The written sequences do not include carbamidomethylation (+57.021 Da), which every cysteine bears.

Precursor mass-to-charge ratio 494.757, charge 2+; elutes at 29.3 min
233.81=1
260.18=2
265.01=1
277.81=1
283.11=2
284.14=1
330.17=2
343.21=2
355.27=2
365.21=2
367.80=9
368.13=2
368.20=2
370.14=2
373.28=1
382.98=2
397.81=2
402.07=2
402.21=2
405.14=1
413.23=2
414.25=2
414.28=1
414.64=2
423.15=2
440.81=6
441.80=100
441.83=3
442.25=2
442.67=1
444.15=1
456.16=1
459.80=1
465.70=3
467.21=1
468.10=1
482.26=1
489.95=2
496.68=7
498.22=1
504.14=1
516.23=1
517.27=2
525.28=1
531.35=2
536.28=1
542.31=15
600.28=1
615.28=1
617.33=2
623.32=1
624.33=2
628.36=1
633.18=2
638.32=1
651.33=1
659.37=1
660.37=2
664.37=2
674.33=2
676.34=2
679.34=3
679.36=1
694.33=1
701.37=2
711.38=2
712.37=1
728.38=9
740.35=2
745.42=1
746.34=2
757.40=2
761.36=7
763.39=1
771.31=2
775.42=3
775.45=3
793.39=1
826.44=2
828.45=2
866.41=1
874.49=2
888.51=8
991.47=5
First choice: YPWPGNVR 90%
Elemental formula: C47H65N13O11; Explained intensity: 9%; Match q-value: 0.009; From protein: DNA-binding transcriptional regulator NtrC (ntrC, Q57D21); Observed mass: 987.499 Da; Stretches of unproven order: P4-R8
Fragment assignments:
| m/z | ion |
|---|---|
| 542.31 | y5 |
| 728.38 | y6 |
| 413.23 | y7^2 |
| 525.28 | y5-NH3 |

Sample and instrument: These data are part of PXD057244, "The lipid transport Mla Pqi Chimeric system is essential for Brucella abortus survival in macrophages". The biological material was derived from Brucella abortus. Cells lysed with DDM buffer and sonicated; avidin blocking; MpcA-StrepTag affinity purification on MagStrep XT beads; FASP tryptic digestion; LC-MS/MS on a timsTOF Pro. Conditions of this sample: material: cell lysate; extract: Strep-tag affinity pull-down of MpcA (MagStrep XT beads). The protease here was trypsin. Acquisition instrument: timsTOF Pro.